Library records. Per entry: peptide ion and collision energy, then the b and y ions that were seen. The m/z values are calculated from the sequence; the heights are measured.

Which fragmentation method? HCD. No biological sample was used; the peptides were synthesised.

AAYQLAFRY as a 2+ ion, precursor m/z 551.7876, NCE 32
[
'669.372': 100 y5
'556.288': 74 y4
'797.430': 64 y6
'960.494': 30 y7
'485.251': 23 y3
'338.182': 10 y2
'143.081': 9 b2
'306.145': 8 b3
'434.203': 7 b4
'1031.531': 5 y8
'182.081': 4 y1
'547.287': 3 b5
'399.219': 2 y6(2+)
'480.751': 2 y7(2+)
'921.494': 2 b8
]

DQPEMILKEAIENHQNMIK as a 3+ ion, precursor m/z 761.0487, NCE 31
[
'1019.527': 100 y17(2+)
'244.093': 55 b2
'147.113': 24 y1
'906.479': 24 y15(2+)
'1326.647': 20 y11
'884.441': 16 y7
'1013.483': 16 y8
'784.417': 15 y13(2+)
'727.875': 8 y12(2+)
'840.959': 8 y14(2+)
'633.339': 7 y5
'770.398': 7 y6
'824.904': 7 b14(2+)
'945.954': 7 b16(2+)
'1126.567': 7 y9
'1197.604': 7 y10
'1454.742': 7 y12
'663.827': 6 y11(2+)
'260.197': 5 y2
'971.000': 5 y16(2+)
'391.237': 4 y3
]

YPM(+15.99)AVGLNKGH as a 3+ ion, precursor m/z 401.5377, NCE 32
[
'156.077': 100 y1
'625.342': 52 y6
'213.098': 51 y2
'455.236': 41 y4
'341.193': 28 y3
'795.447': 19 y8
'724.410': 17 y7
'520.271': 16 y10(2+)
'398.227': 12 y8(2+)
'479.196': 11 b4
'362.709': 10 y7(2+)
'313.174': 9 y6(2+)
'471.745': 9 y9(2+)
'568.320': 8 y5
'635.286': 7 b6
'228.122': 6 y4(2+)
'261.123': 5 b2
'284.664': 5 y5(2+)
'408.159': 5 b3
'942.483': 2 y9
'578.264': 1 b5
]

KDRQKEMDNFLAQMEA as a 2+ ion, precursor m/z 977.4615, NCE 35
[
'646.806': 100 b10(2+)
'703.348': 73 b11(2+)
'738.867': 71 b12(2+)
'1031.494': 58 b8
'802.896': 51 b13(2+)
'573.272': 33 b9(2+)
'350.138': 26 y3
'785.426': 25 b6
'656.384': 22 b5
'1145.537': 22 b9
'916.467': 18 b7
'1292.605': 18 b10
'528.289': 16 b4
'1405.689': 15 b11
'219.098': 14 y2
'1476.726': 13 b12
'244.129': 12 b2
'400.230': 12 b3
'516.251': 11 b8(2+)
'868.416': 10 b14(2+)
'932.938': 9 b15(2+)
'478.197': 8 y4
]

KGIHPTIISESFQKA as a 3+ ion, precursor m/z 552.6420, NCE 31
[
'796.384': 100 y7
'747.451': 65 b7
'436.267': 55 b4
'909.468': 41 y8
'580.309': 36 y5
'218.150': 32 y2
'374.229': 30 b7(2+)
'317.687': 27 b6(2+)
'634.367': 23 b6
'709.352': 22 y6
'430.771': 17 b8(2+)
'582.325': 16 b11(2+)
'860.535': 15 b8
'1022.552': 14 y9
'474.287': 12 b9(2+)
'610.830': 12 y11(2+)
'346.208': 11 y3
'493.277': 10 y4
'764.412': 10 y14(2+)
'719.888': 8 b13(2+)
'538.809': 5 b10(2+)
'398.695': 4 y7(2+)
'455.237': 4 y8(2+)
]

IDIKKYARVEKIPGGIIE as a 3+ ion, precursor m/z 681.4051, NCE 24
[
'891.535': 100 b16(2+)
'261.145': 83 y2
'148.060': 38 y1
'729.446': 34 b12(2+)
'786.959': 21 y14(2+)
'948.077': 21 b17(2+)
'834.993': 14 b15(2+)
'851.007': 14 y15(2+)
'229.118': 10 b2
'722.912': 10 y13(2+)
'342.202': 7 b3
'672.904': 7 b11(2+)
'777.972': 7 b13(2+)
'907.549': 7 y16(2+)
'806.483': 3 b14(2+)
]

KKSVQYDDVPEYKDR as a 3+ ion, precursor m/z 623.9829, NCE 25
[
'404.203': 100 y6(2+)
'807.400': 78 y6
'453.738': 40 y7(2+)
'532.275': 25 b9(2+)
'1063.542': 25 b9
'482.740': 22 b8(2+)
'964.473': 21 b8
'581.304': 20 y4
'871.423': 16 y14(2+)
'129.102': 12 b2(2+)
'710.347': 7 y5
'175.119': 6 y1
'257.197': 6 b2
'511.251': 6 y8(2+)
'291.156': 4 y4(2+)
'848.415': 4 b14(2+)
'418.241': 3 y3
'425.227': 3 b7(2+)
'571.356': 3 b5
'645.322': 3 b11(2+)
'650.296': 3 y10(2+)
'714.326': 3 y11(2+)
'849.446': 3 b7
'290.146': 2 y2
'443.298': 2 b4
'568.765': 2 y9(2+)
'580.801': 2 b10(2+)
'726.854': 2 b12(2+)
'763.860': 2 y12(2+)
'906.468': 2 y7
'1021.495': 2 y8
'1136.522': 2 y9
]

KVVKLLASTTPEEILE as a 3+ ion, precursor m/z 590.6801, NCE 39
[
'148.060': 100 y1
'261.145': 85 y2
'1041.667': 40 b10
'752.539': 15 b7
'634.385': 13 b12(2+)
'681.502': 13 b6
'327.239': 12 b3
'568.418': 12 b5
'698.906': 11 b13(2+)
'455.334': 10 b4
'228.171': 8 b2
'839.571': 8 b8
'940.619': 8 b9
'521.337': 6 b10(2+)
'341.255': 5 b6(2+)
'1396.805': 4 b13
]

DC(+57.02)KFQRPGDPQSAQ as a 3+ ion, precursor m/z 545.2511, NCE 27
[
'147.076': 100 y1
'744.338': 65 b13(2+)
'708.820': 34 b12(2+)
'665.304': 28 b11(2+)
'552.748': 22 b9(2+)
'218.114': 19 y2
'1104.489': 8 b9
'530.257': 7 y5
'276.065': 6 b2
'305.146': 5 y3
'495.235': 4 b8(2+)
'601.275': 3 b10(2+)
'418.198': 2 b6(2+)
'551.228': 2 b4
'679.287': 2 b5
'679.844': 2 y12(2+)
'835.388': 2 b6
]

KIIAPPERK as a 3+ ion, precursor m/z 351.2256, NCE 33
[
'529.309': 100 y4
'626.362': 28 y5
'313.685': 26 y5(2+)
'426.307': 23 b4
'697.399': 16 y6
'432.257': 14 y3
'303.214': 10 y2
'355.270': 9 b3
'265.158': 6 y4(2+)
'147.113': 2 y1
'152.111': 2 y2(2+)
'242.186': 2 b2
'349.203': 2 y6(2+)
'810.483': 2 y7
]

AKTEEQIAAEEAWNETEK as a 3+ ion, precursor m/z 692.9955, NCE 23
[
'806.368': 100 y6
'877.405': 63 y7
'620.289': 51 y5
'871.452': 40 b8
'1006.448': 40 y8
'687.331': 39 b6
'800.415': 35 b7
'600.791': 34 b11(2+)
'942.489': 32 b9
'436.230': 28 b8(2+)
'536.269': 23 b10(2+)
'636.309': 22 b12(2+)
'1135.490': 20 y9
'1206.527': 20 y10
'1071.532': 16 b10
'377.203': 15 y3
'471.748': 15 b9(2+)
'506.246': 13 y4
'400.711': 12 b7(2+)
'403.688': 12 y6(2+)
'439.206': 12 y7(2+)
'1271.611': 12 b12
'1200.574': 9 b11
'147.113': 8 y1
'568.249': 8 y9(2+)
'603.767': 8 y10(2+)
'729.349': 7 b13(2+)
'200.139': 6 b2
'276.155': 5 y2
'503.727': 5 y8(2+)
'850.892': 5 b15(2+)
'1277.564': 5 y11
'344.169': 4 b6(2+)
'786.370': 4 b14(2+)
'639.286': 3 y11(2+)
'430.230': 2 b4
'965.937': 2 b17(2+)
]

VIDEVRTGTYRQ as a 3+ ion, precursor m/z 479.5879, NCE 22
[
'612.802': 100 y10(2+)
'669.344': 20 y11(2+)
'213.160': 8 b2
'555.289': 5 y9(2+)
'490.767': 3 y8(2+)
]

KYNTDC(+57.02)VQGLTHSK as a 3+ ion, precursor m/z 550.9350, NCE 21
[
'642.357': 100 y6
'761.851': 40 y13(2+)
'770.416': 40 y7
'782.314': 40 b6
'385.711': 20 y7(2+)
'391.661': 20 b6(2+)
'881.382': 20 b7
]